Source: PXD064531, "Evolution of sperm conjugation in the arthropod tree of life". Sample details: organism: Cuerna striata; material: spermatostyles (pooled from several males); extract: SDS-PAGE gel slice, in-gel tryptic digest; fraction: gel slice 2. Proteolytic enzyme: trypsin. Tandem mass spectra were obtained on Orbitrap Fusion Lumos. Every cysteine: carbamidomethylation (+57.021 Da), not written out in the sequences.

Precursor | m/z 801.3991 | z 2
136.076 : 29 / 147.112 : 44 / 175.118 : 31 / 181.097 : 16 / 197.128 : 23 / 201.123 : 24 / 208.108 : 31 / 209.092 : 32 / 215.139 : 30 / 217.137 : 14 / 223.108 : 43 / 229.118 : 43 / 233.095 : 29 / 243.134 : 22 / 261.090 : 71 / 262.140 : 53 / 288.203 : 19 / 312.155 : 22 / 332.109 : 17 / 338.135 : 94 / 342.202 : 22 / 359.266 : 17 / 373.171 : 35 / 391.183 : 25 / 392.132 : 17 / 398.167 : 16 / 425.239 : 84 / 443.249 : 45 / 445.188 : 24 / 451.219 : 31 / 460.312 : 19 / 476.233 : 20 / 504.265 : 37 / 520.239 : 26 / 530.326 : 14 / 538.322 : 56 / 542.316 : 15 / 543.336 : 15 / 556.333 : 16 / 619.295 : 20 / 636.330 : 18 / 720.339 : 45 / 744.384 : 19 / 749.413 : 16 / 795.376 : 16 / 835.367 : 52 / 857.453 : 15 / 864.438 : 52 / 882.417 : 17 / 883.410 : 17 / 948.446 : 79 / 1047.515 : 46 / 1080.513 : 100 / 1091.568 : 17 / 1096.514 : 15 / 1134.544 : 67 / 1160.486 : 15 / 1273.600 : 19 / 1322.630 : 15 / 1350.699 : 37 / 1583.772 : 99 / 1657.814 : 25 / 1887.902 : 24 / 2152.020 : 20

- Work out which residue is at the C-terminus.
  K (lysine).

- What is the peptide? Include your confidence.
  QPELSVLDTDLEDK 0.99

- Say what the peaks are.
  {"1080.513": "b10-H2O", "338.135": "b3-NH3", "948.446": "y8", "1134.544": "y10", "262.140": "y2", "864.438": "b8-H2O", "835.367": "y7", "1047.515": "y9", "720.339": "y6", "147.112": "y1", "229.118": "int. LD", "504.265": "y4", "373.171": "y3-H2O", "209.092": "b2-NH3", "451.219": "b4-NH3", "208.108": "b2-H2O", "215.139": "int. EL-CO", "391.183": "y3", "201.123": "int. LS", "445.188": "int. LDTD", "243.134": "int. EL", "619.295": "y5", "636.330": "b6-H2O", "332.109": "int. DTD", "749.413": "b7-H2O", "1322.630": "b12-H2O"}
Another precursor seems to contribute: MEMIDVSGYVAEEK, charge 2, m/z 800.87; its peaks: b2 261.090, b3 392.132, y4 476.233, y8 882.417, y10 1096.514